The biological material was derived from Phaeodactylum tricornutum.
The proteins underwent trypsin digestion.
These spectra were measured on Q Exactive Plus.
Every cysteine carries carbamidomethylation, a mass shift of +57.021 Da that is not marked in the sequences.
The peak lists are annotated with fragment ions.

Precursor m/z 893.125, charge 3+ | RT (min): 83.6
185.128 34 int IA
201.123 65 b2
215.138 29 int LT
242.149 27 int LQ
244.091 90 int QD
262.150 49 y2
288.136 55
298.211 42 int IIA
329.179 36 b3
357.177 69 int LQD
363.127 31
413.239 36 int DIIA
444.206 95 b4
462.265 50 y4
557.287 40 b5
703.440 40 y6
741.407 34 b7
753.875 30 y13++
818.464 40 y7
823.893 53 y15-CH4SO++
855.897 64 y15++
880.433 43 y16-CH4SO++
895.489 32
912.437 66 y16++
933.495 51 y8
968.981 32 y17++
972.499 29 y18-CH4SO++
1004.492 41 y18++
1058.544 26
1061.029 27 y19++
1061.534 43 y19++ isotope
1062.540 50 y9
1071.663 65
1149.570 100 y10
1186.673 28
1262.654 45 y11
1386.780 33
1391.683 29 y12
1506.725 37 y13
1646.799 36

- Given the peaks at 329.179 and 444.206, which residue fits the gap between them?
  The residue mass of aspartate (D) is 115.027, which matches the gap of 115.027.

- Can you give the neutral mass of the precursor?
  It is 2676.353 Da, since (m/z − 1.00728) × 3 gives that value.

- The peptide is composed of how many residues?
  The peptide is 24 residues long.

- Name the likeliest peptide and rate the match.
  SLQDIIAILGM[+15.9949]DELSEDDKLTVSR
Probability: 0.99

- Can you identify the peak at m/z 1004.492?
  At m/z 1004.492 the ion is y18++, which denotes the last 18 residues (AILGMDELSEDDKLTVSR), charge 2+.